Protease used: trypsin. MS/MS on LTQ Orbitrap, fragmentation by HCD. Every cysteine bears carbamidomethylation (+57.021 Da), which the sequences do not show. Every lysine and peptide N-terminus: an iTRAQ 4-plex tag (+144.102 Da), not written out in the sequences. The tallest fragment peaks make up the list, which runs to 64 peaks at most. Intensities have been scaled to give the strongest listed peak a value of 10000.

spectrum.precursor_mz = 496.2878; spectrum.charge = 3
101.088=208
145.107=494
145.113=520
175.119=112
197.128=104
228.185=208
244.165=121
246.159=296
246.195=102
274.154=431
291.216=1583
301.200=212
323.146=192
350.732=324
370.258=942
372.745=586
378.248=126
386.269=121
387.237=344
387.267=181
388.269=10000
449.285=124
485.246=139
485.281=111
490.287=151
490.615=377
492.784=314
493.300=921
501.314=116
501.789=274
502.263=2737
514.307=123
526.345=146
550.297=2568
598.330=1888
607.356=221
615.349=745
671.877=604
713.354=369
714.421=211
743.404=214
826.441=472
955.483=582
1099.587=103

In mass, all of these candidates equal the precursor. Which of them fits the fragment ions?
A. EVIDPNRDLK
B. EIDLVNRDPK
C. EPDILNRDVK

B.

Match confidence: 0.99
Assigned peaks:
- 388.269: y2
- 502.263: b3
- 550.297: b8 2+
- 291.216: y1
- 370.258: y2-H2O
- 493.300: y7 2+
- 615.349: b4
- 274.154: b1
- 490.615: prec-NH3 3+
- 387.237: b2
- 492.784: b7 2+
- 246.159: a1
- 607.356: y9 2+
- 714.421: b5
- 490.287: prec-H2O 3+
- 485.246: int VNRD
- 485.281: y3-H2O
- 1099.587: b8